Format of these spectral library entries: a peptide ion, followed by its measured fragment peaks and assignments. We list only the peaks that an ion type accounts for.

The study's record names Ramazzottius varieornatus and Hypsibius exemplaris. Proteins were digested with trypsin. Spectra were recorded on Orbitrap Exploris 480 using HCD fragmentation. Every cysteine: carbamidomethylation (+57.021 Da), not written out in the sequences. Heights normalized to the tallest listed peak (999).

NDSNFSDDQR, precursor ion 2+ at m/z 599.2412
175.119	92	y1
202.082	347	a2
213.050	118	b2-NH3
230.077	775	b2
299.097	117	b3-H2O
303.176	999	y2
317.110	133	b3
384.177	104	y6++
418.206	155	y3
533.227	240	y4
620.264	838	y5
767.329	738	y6
864.353	186	y7-NH3
881.372	562	y7
968.409	811	y8
Probability correct: 99%

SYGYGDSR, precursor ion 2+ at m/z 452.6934
136.076	230	immonium Y
175.119	36	y1
193.097	46	internal YG-CO
221.092	28	internal YG
223.108	999	a2
245.125	20	y2-NH3
251.103	99	b2
262.151	334	y2
308.125	51	b3
377.180	13	y3
417.174	11	y4-NH3
434.200	107	y4
597.263	87	y5
636.273	11	y6-H2O
637.263	28	y6-NH3
654.285	690	y6
817.351	14	y7
Probability correct: 99%

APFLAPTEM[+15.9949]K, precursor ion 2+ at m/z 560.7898
120.081	509	immonium F
129.102	133	y1-H2O
130.087	63	y1-NH3
141.102	681	a2
147.113	67	y1
169.097	695	b2
217.134	395	internal PF-CO
230.149	54	y2-CH4SO
233.165	170	internal FL-CO
245.129	461	internal PF
261.159	100	internal FL
294.150	216	y2
298.155	67	b3-H2O
316.165	505	b3
328.151	36	internal PTE
332.199	51	internal FLA
358.212	261	internal PFL
401.254	245	a4
405.185	54	y3-H2O
429.253	334	b4
472.295	59	a5
475.189	65	internal PTEM[+15.9949]
493.272	87	y9-CH4SO++
500.285	105	b5
525.270	311	y9++
557.293	457	y5-CH4SO
621.291	999	y5
628.330	377	y6-CH4SO
692.329	784	y6
805.412	476	y7
888.480	359	y8-CH4SO
952.484	440	y8
Probability correct: 99%

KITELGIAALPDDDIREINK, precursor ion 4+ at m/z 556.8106
171.115	52	internal LG
244.130	36	y2-NH3
261.156	60	y2
386.737	98	y6++
405.540	131	y10+++
443.142	90	internal PDDD
444.255	47	y7++
485.275	36	y4-H2O
501.765	54	y8++
559.276	67	y9++
598.807	65	y10-H2O++
599.296	95	y10-NH3++
607.805	999	y10++
624.377	35	b6-H2O
642.385	309	b6
659.394	46	y5
664.350	126	y11++
735.386	45	y13++
735.888	50	y13++ M+1
755.463	225	b7
772.460	64	y6
826.502	150	b8
897.545	197	b9
1002.523	46	y8
1100.538	43	y9-NH3
1117.540	71	y9
1118.551	77	y9 M+1
1196.569	47	y10-H2O
1214.596	142	y10
Probability correct: 99%